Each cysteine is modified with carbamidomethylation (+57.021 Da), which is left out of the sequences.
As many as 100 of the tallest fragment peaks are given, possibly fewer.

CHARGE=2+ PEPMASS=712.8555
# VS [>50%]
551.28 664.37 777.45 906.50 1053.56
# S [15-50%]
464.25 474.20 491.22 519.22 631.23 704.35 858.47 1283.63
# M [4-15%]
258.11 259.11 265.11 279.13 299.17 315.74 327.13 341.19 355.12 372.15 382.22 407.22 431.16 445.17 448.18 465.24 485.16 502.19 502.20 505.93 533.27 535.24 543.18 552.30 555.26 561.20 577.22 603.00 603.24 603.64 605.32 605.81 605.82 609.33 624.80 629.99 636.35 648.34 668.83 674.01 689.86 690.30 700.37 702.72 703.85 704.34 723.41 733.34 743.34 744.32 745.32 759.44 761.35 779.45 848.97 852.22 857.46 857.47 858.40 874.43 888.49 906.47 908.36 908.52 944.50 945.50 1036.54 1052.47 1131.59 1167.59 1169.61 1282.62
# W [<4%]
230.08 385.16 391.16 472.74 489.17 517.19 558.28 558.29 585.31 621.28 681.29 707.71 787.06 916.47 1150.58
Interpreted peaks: 464.25 y4, 551.28 y5, 664.37 y6, 777.45 y7, 906.50 y8, 1053.56 y9, 1167.59 y10, 1282.62 y11, 258.11 b3, 372.15 b4, 519.22 b5, 761.35 b7, 874.43 b8, 533.27 y5-H2O, 759.44 y7-H2O, 888.49 y8-H2O, 1036.54 y9-NH3, 1150.58 y10-NH3, 668.83 y12-NH3++, 355.12 b4-NH3, 502.19 b5-NH3, 631.23 b6-NH3, 743.34 b7-H2O, 744.32 b7-NH3, 491.22 a5, 703.85 precursor-H2O++, 704.34 precursor-NH3++, 230.08 int DN, 391.16 int NFE
Best hit: AADNFELLSGPYK
Chance of being right: 99%
PTMs: none; Calculated monoisotopic mass: 1423.6983 Da; Error: -1.3 ppm; Matched intensity: 56%; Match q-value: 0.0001; Source protein: Tungsten-containing aldehyde ferredoxin oxidoreductase (NEF87_000081, A0ABY6HJT9); Residues: 343-355; Observed mass: 1423.696 Da

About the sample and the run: The sample was sourced from Candidatus Lokiarchaeum ossiferum. The sample: material: formaldehyde-crosslinked cell lysate; treatment: anti-Lokiactin antibody pull-down; extract: immunoprecipitation, on-bead digest. Protease: trypsin. Spectra from timsTOF HT.